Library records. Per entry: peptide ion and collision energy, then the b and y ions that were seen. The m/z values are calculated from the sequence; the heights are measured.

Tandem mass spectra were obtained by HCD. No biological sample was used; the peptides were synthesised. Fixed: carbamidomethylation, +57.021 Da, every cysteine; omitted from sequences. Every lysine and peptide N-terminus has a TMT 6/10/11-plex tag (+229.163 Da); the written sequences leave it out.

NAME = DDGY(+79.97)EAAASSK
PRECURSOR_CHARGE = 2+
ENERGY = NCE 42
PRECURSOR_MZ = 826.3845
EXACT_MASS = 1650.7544
345.20;58.0 = b1, 376.28;36.0 = y1, 460.22;100.0 = b2, 463.31;33.0 = y2, 517.25;23.0 = b3,
550.34;42.0 = y3, 621.38;29.0 = y4, 692.41;22.0 = y5, 760.28;18.0 = b4, 763.45;16.0 = y6,
889.32;31.0 = b5, 892.49;8.0 = y7, 960.35;22.0 = b6, 1031.39;18.0 = b7, 1102.43;9.0 = b8,
1192.54;5.0 = y9, 1307.57;4.0 = y10

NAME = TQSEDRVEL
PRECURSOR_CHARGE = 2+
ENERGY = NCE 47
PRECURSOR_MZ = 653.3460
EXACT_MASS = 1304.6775
132.10;25.0 = y1, 331.22;78.0 = b1, 459.28;82.0 = b2, 473.74;35.0 = b6^2, 516.31;97.0 = y4,
523.28;5.0 = b7^2, 546.31;66.0 = b3, 587.80;5.0 = b8^2, 631.34;39.0 = y5, 675.35;56.0 = b4,
760.38;8.0 = y6, 790.38;100.0 = b5, 847.42;15.0 = y7

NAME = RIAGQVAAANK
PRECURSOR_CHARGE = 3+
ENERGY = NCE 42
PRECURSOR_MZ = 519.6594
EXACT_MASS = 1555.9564
193.64;11.0 = b1^2, 314.21;16.0 = b4^2, 376.28;84.0 = y1, 378.24;100.0 = b5^2, 386.27;11.0 = b1,
427.77;68.0 = b6^2, 463.29;89.0 = b7^2, 490.32;83.0 = y2, 498.81;41.0 = b8^2, 534.33;11.0 = b9^2,
561.36;72.0 = y3, 627.41;18.0 = b4, 632.39;71.0 = y4, 703.43;49.0 = y5, 755.47;55.0 = b5,
802.50;7.0 = y6, 854.54;13.0 = b6, 925.58;11.0 = b7

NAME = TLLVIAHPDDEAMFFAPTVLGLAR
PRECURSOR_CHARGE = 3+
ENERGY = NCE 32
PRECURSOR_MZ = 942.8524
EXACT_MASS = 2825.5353
175.12;6.0 = y1, 246.16;2.0 = y2, 331.22;5.0 = b1, 359.24;1.0 = y3, 413.76;3.0 = y8^2,
416.26;7.0 = y4, 444.30;7.0 = b2, 489.32;24.0 = b7^2, 529.35;6.0 = y5, 537.85;2.0 = b8^2,
557.39;19.0 = b3, 595.36;17.0 = b9^2, 628.41;3.0 = y6, 652.87;37.0 = b10^2, 656.45;43.0 = b4,
717.40;54.0 = b11^2, 729.46;3.0 = y7, 752.91;100.0 = b12^2, 769.54;39.0 = b5, 818.43;61.0 = b13^2,
819.42;3.0 = y15^2, 826.51;67.0 = y8, 840.58;90.0 = b6, 891.97;40.0 = b14^2, 897.55;43.0 = y9,
925.46;7.0 = y17^2, 965.50;17.0 = b15^2, 977.63;25.0 = b7, 993.99;6.0 = y18^2, 1001.02;16.0 = b16^2,
1029.51;1.0 = y19^2, 1044.62;44.0 = y10, 1191.69;35.0 = y11, 1322.73;20.0 = y12, 1393.77;12.0 = y13,
1504.82;2.0 = b12, 1522.81;6.0 = y14, 1637.84;5.0 = y15, 1752.86;3.0 = y16, 1849.92;17.0 = y17

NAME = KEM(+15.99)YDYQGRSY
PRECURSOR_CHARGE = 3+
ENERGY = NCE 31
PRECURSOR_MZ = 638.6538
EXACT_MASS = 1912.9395
182.08;12.8 = y1, 269.11;20.5 = y2, 294.22;10.3 = b1^2, 358.74;32.1 = b2^2, 432.26;11.5 = b3^2,
482.24;11.5 = y4, 513.79;3.8 = b4^2, 571.30;71.8 = b5^2, 587.43;5.1 = b1, 610.29;16.7 = y5,
652.83;23.1 = b6^2, 716.86;17.9 = b7^2, 745.37;11.5 = b8^2, 773.36;100.0 = y6, 888.38;20.5 = y7,
1051.45;20.5 = y8, 1198.48;9.0 = y9

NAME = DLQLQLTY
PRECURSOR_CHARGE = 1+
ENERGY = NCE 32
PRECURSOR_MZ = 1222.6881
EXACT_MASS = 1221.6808
283.13;1.0 = y2, 345.20;21.0 = b1, 458.28;24.0 = b2, 586.34;87.0 = b3, 699.42;57.0 = b4,
765.41;3.0 = y6, 827.48;100.0 = b5, 940.57;46.0 = b6, 1041.61;24.0 = b7